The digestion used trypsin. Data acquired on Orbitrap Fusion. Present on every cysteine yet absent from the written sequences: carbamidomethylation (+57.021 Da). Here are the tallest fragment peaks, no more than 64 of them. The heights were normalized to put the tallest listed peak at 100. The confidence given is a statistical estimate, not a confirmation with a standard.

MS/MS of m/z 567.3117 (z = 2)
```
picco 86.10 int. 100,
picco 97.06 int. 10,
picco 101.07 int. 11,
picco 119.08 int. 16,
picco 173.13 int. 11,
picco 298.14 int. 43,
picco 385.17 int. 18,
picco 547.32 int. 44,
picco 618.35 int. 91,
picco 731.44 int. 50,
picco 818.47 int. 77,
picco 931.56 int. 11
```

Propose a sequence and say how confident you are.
{"DSLSLASTALR": "99%"}

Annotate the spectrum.
86.10 imm. L/I
298.14 b3-H2O
385.17 b4-H2O
547.32 y5
618.35 y6
731.44 y7
818.47 y8
931.56 y9

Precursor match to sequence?
Error in ppm: 0.0 (calculated m/z 567.3117).

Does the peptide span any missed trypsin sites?
No missed sites.

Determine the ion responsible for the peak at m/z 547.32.
The peak at m/z 547.32 belongs to y5, i.e. the last 5 residues (STALR), charge 1+.